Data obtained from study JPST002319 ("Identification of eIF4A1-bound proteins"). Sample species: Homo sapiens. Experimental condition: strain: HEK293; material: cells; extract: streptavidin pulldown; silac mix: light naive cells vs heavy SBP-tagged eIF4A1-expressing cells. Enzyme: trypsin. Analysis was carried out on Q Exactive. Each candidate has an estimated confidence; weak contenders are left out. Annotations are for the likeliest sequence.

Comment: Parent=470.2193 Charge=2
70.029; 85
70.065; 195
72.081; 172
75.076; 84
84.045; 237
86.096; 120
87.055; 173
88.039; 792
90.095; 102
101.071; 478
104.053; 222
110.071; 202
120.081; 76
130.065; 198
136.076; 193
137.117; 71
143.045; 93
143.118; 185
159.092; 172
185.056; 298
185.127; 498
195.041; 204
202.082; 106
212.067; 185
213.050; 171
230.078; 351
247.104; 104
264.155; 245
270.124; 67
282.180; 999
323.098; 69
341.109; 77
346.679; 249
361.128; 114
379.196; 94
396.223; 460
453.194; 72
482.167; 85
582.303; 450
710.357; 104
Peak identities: 70.07 P immonium, 84.05 Q-NH3 immonium, 87.06 N immonium, 88.04 a1, 101.07 Q immonium, 159.09 W immonium, 185.13 y1, 202.08 a2, 212.07 b2-H2O, 213.05 b2-NH3, 230.08 b2, 282.18 y2, 341.11 b3-NH3, 379.20 y3-NH3, 396.22 y3, 582.30 y4, 710.36 y5
Candidate peptides:
1) DNQWNPR[+10.0083]: very high
Theoretical neutral mass: 938.4234 Da | Error: +0.7 ppm | Intensity explained: 63% | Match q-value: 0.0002 | Protein match: Protein PRRC2C (PRRC2C, Q9Y520) | Observed mass: 938.424 Da | Order not shown by the fragments: D1-N2